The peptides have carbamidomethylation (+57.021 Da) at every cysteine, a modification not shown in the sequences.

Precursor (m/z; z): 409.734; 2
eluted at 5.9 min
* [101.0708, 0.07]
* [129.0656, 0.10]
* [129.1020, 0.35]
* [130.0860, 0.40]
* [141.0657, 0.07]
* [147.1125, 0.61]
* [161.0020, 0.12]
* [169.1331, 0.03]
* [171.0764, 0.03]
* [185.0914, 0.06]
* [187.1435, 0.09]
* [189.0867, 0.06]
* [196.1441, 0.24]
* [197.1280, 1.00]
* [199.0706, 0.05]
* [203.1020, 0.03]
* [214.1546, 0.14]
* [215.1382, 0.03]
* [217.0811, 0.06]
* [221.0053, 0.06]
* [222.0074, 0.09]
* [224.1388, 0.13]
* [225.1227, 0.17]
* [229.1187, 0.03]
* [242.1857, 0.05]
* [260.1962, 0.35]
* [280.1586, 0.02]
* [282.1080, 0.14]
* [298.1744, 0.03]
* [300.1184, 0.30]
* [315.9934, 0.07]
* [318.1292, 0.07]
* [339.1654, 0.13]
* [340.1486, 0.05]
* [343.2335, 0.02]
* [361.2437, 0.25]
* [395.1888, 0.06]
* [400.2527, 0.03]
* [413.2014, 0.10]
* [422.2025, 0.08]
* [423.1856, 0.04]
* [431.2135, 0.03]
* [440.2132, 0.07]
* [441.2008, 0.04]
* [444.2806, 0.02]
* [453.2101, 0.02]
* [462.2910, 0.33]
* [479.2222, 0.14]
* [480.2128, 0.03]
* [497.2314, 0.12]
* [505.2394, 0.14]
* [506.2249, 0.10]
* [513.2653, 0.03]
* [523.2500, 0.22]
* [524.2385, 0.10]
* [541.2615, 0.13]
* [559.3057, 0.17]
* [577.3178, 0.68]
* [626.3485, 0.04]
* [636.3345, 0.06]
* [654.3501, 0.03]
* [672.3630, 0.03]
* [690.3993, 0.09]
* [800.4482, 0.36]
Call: QLDTTLK
Assignment confidence: 99%
Alternative assignments: none in contention
Modifications: none | Formula: C35H63N9O13 | Calculated mass: 817.4545 Da | Bonds covered: 6 of 6 | Neutral mass: 817.453 Da | Order not fixed by the main ion series: none
Peak annotations:
147.1125  y1
260.1962  y2
361.2437  y3
462.2910  y4
577.3178  y5
690.3993  y6
129.1020  y1-18
130.0860  y1-17
242.1857  y2-18
343.2335  y3-18
444.2806  y4-18
559.3057  y5-18
280.1586  y5-18^2+
224.1388  b2-18
225.1227  b2-17
339.1654  b3-18
340.1486  b3-17
440.2132  b4-18
441.2008  b4-17
541.2615  b5-18
654.3501  b6-18
101.0708  a1
214.1546  a2
185.0914  internal TT-18
187.1435  internal TL-28
189.0867  internal DT-28
197.1280  internal TL-18
199.0706  internal DT-18
203.1020  internal TT
215.1382  internal TL
217.0811  internal DT
229.1187  internal LD
300.1184  internal DTT-18
318.1292  internal DTT
431.2135  internal LDTT

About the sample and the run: Protein digestion was performed with trypsin. Tandem mass spectra were obtained on Orbitrap Fusion Lumos.